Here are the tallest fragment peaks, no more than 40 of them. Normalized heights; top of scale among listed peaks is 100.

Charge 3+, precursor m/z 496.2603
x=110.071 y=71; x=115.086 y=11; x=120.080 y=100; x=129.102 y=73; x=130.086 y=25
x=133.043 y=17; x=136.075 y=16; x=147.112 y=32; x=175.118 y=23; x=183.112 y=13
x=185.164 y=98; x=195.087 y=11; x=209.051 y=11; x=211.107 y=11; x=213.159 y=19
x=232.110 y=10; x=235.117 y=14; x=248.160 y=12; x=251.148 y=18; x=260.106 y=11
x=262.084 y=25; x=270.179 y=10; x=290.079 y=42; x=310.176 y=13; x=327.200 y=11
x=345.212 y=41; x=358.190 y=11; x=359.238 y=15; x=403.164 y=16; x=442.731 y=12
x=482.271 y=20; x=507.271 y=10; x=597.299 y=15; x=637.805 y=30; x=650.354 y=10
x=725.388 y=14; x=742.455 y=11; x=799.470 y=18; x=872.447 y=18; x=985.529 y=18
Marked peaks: 147.112 = y1; 248.160 = y2; 345.212 = y3; 482.271 = y4; 597.299 = y5; 725.388 = y6; 872.447 = y7; 985.529 = y8; 637.805 = y10^2; 213.159 = b2; 129.102 = y1-H2O; 130.086 = y1-NH3; 327.200 = y3-H2O; 185.164 = a2; 232.110 = int. VC[Carbamidomethyl]-CO; 235.117 = int. HP; 260.106 = int. VC[Carbamidomethyl]; 262.084 = int. C[Carbamidomethyl]E-CO; 290.079 = int. C[Carbamidomethyl]E; 403.164 = int. C[Carbamidomethyl]EL; 110.071 = imm. H; 120.080 = imm. F; 133.043 = imm. C(cam)
Plausible peptides:
#1 LVC[Carbamidomethyl]ELFKDHPTK (0.99)
Chemical formula: C67H107N17O19S
Error: -4.0 ppm
Share of listed intensity explained: 77%
Backbone bonds with an ion: 9 of 11
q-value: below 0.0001
From protein: Putative 2-oxoglutarate-Fe(II) oxygenase superfamily (NITMOv2_0492, A0A0K2G7K3)
Residues: 161-172
Species: Nitrospira moscoviensis
Residues whose order the peaks leave open: L1-V2, C3-E4

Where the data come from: Organism: Nitrospira moscoviensis. Sample details: run type: fraction series; strain: M-1; genome: NZ_CP011801.1; material: cells; medium: NOB mineral salts medium with nitrite; setting: membrane bioreactor, steady state; extract: soluble protein fraction, high pH reversed-phase fractionated; fraction: high pH fraction 6. The sample was digested using trypsin. These spectra were measured on Q Exactive.